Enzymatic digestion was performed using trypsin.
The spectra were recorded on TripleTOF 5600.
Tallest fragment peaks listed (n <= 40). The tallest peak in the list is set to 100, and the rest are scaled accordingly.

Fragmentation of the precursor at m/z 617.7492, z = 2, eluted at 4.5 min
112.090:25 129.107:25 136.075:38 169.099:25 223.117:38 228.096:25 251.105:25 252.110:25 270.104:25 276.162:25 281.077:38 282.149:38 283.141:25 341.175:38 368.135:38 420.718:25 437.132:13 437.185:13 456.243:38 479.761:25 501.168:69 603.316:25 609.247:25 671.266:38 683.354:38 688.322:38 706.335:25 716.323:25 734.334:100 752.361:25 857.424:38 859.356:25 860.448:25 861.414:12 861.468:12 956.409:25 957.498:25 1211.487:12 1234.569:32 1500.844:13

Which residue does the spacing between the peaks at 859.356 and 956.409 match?
It works out to 97.053, which fits proline (P) (residue mass 97.053).

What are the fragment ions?
| m/z | ion |
|---|---|
| 136.08 | immonium Y |
| 251.11 | a2 |
| 281.08 | y2 |
| 456.24 | int PSTGI |
| 501.17 | y4 |
| 609.25 | parent-NH3 2+ |
| 671.27 | y6 |
| 716.32 | b7-H2O |
| 734.33 | b7 |
| 859.36 | y8 |
| 956.41 | y9 |

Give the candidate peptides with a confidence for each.
YDPSTGIYGM(+15.99)D (confidence 99%)